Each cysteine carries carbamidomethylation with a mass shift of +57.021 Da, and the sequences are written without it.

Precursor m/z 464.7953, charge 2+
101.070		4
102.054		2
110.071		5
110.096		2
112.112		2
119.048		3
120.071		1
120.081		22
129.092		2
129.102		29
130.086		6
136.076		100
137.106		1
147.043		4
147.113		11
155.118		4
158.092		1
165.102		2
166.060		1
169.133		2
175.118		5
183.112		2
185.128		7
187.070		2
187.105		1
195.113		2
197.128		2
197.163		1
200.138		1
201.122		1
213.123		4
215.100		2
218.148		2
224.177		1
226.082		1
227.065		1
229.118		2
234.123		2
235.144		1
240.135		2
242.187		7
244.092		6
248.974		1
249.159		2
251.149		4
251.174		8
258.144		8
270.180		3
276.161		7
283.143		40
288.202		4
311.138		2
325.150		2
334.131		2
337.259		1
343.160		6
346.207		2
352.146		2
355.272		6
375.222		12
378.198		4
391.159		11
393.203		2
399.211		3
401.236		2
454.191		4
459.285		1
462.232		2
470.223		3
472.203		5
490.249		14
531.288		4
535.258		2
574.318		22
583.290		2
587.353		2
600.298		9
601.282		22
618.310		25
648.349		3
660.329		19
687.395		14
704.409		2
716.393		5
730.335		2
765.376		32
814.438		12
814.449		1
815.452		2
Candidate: KLLDLQAK - 0.90
PTMs: none; Elemental formula: C42H77N11O12; Monoisotopic mass: 927.5753 Da; Error: +0.8 ppm; Matched intensity: 18%; Measured neutral mass: 927.576 Da
Labelled peaks:
- y1-H2O, 129.10
- y5, 574.32
- y6, 687.40
- y1, 147.11
- b2, 242.19
- b3, 355.27
- y1-NH3, 130.09
- Q immonium, 101.07
- y2, 218.15
- y3, 346.21
- b3-H2O, 337.26
- y4, 459.29
- y2-NH3, 201.12
- b2-H2O, 224.18
- y2-H2O, 200.14

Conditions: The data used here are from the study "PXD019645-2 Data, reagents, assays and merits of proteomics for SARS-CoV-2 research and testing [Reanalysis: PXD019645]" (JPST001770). Digestion enzyme: trypsin. Recorded on Orbitrap Fusion Lumos.